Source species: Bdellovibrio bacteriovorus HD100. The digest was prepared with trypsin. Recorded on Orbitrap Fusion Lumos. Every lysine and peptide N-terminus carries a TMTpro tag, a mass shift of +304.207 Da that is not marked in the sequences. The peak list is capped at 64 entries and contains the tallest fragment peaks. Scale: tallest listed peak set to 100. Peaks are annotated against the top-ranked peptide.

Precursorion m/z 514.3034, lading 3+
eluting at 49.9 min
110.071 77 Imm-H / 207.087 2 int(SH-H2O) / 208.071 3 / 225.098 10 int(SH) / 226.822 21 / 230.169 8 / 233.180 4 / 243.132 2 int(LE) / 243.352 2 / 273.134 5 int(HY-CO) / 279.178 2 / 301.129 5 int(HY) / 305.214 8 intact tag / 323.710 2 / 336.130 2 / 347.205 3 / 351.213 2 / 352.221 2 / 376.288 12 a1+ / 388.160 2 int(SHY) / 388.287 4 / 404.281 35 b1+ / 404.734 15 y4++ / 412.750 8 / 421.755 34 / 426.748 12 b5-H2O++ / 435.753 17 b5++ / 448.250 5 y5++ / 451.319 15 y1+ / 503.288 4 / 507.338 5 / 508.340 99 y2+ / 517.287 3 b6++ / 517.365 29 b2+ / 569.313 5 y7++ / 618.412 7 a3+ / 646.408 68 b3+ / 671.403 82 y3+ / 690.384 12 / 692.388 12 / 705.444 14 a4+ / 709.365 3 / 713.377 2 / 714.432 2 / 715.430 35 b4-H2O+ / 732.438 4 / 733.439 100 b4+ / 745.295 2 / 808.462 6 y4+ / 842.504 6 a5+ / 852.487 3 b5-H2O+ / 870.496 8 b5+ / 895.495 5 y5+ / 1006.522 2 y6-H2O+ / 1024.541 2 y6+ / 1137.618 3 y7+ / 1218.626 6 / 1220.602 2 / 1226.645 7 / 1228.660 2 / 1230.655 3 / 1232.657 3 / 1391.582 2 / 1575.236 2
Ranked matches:
1) VLESHYGK: 0.99
PTMs: only the fixed ones
Chemical formula: C58[13C]14H115N13[15N]4O19
Calculated monoisotopic mass: 1539.8906 Da
Error: -1.5 ppm
Intensity explained: 81%
Bonds covered: 7 of 7
From protein: Transport protein involved in the [Fe-S] cluster assembly (sufD, Q6MRA4)
Taxon: Bdellovibrio bacteriovorus
Order not shown by the fragments: none